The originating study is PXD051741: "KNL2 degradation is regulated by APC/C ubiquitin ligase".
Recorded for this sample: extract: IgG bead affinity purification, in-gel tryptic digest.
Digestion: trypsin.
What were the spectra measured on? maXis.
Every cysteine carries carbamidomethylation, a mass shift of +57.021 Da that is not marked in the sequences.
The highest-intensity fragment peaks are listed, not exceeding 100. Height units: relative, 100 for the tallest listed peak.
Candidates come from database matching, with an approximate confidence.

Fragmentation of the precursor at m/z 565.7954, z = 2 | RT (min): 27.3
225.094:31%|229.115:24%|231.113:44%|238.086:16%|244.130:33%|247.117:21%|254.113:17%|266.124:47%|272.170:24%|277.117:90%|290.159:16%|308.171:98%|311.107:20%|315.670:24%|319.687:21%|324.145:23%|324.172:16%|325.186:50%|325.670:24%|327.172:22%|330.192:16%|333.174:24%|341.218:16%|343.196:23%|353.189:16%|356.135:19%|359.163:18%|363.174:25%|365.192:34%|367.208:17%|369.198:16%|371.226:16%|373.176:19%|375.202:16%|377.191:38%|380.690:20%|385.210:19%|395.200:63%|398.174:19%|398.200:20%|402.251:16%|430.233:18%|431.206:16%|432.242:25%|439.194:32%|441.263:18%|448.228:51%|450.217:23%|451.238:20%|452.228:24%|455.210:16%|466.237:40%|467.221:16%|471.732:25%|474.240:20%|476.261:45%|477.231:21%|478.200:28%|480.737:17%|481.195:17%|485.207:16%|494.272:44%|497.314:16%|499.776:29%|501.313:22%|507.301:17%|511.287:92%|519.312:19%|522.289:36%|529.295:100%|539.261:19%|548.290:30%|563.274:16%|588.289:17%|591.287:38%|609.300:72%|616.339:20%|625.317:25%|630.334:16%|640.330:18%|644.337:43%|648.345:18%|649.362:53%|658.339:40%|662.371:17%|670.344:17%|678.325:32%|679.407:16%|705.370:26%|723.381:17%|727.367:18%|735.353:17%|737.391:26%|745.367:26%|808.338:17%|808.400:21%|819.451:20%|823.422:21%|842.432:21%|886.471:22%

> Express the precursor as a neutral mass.
1129.576 Da, from (m/z − 1.00728) × 2.

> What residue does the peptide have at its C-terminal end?
F = phenylalanine.

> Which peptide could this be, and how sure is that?
LGHSVDKVEF (high)

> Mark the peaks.
522.29 y4 | 823.42 y7 | 480.74 y8^2 | 308.17 b3 | 395.20 b4 | 494.27 b5 | 609.30 b6 | 737.39 b7 | 369.20 b7^2 | 277.12 y2-H2O | 471.73 y8-H2O^2 | 290.16 b3-H2O | 377.19 b4-H2O | 476.26 b5-H2O | 591.29 b6-H2O | 819.45 b8-NH3 | 367.21 a4 | 343.20 int VDK | 439.19 int HSVD

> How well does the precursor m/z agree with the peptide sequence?
Calculation gives m/z 565.7957, hence an error of -0.5 ppm.

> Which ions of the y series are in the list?
y4, y7 and y8.